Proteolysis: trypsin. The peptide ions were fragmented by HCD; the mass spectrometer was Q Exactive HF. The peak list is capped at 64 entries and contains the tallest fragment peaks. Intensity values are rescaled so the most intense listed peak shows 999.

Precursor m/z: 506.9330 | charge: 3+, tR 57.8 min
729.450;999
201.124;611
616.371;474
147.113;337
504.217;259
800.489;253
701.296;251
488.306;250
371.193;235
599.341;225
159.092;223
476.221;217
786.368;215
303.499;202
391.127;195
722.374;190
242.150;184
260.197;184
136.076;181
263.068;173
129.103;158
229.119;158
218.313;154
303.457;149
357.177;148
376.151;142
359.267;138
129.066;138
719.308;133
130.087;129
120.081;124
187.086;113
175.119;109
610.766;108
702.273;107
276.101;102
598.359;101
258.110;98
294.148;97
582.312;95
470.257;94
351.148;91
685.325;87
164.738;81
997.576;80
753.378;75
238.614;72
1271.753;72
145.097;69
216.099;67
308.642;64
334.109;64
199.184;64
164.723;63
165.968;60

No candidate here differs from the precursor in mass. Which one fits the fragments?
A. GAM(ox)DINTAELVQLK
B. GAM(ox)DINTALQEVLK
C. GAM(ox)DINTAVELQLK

Choose B, GAM(ox)DINTALQEVLK. Count the b and y ions that match: 9 for A, 12 for B and 9 for C.

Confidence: near certain, 99%
Peak labels: 729.450: y6; 201.124: internal-DI-28; 616.371: y5; 147.113: y1; 504.217: b5; 800.489: y7; 701.296: b7-18; 488.306: y4; 371.193: internal-LQE; 599.341: y5-17; 476.221: a5; 391.127: b4; 722.374: y13-18^2; 242.150: internal-LQ; 260.197: y2; 263.068: internal-M(ox)D; 129.103: y1-18; 229.119: internal-DI; 357.177: internal-QEV; 376.151: internal-M(ox)DI; 359.267: y3; 129.066: b2; 719.308: b7; 130.087: y1-17; 702.273: b7-17; 276.101: b3; 598.359: y5-18; 258.110: internal-QE; 997.576: y9-18; 216.099: internal-NT; 334.109: internal-AM(ox)D